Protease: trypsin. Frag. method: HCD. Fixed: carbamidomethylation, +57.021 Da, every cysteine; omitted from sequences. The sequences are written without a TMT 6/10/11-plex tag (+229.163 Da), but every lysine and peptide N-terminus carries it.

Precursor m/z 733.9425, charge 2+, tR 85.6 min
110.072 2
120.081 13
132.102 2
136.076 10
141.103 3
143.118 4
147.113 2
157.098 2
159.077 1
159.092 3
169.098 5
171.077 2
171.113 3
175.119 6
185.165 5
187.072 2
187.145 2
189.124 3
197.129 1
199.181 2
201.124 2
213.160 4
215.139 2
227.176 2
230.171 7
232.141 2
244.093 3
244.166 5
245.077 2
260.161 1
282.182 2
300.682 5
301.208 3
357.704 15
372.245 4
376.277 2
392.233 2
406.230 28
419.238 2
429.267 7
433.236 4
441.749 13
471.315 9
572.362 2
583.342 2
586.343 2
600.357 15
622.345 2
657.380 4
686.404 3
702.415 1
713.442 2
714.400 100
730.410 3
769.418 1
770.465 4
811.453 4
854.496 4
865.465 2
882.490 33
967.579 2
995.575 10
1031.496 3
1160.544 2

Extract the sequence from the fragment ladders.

Precursor neutral mass is 1465.870 Da (m/z 733.9425, charge state 2+).

y ladder, read from the C-terminal end, beginning with water plus a proton (19.018):
y1 132.102: +113.084 = L/I
y2 189.124: +57.022 = G
y3 260.161: +71.037 = A
Subtract the last y ion from the whole peptide (MH+): 1206.72 = an open gap

From a start of one proton (1.007), the b ions read from the N-terminal end:
b1 301.208: +300.201 = A with the terminal +229.16
b2 372.245: +71.037 = A
b3 471.315: +99.070 = V
b4 600.357: +129.042 = E
b5 714.400: +114.043 = N
b6 811.453: +97.053 = P
b7 882.490: +71.037 = A
b8 995.575: +113.085 = L/I

The complement of y 260.161 lies 212.15 from b 995.575: possibly L/I + V (order not shown)

Result: AAVENPAL<212.15>AGL, incomplete where a mass is shown. L = Leu or Ile.

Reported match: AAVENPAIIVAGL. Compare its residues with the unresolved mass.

IV weighs 212.152, for the gap of 212.15.
The peptide's calculated mass is 1465.871 Da.

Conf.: very high
Fragment assignments: 132.10 [y1], 189.12 [y2], 260.16 [y3], 301.21 [b1], 372.25 [b2], 471.32 [b3], 600.36 [b4], 714.40 [b5], 811.45 [b6], 882.49 [b7], 995.58 [b8], 171.11 [y2-H2O], 865.47 [b7-NH3], 572.36 [a4], 686.40 [a5], 854.50 [a7], 967.58 [a8], 141.10 [int(PA-CO)], 169.10 [int(PA)], 185.17 [int(IV-CO)], 199.18 [int(II-CO)], 213.16 [int(IV)], 227.18 [int(II)], 244.09 [int(EN)], 282.18 [int(PAI)], 230.17 [intact tag]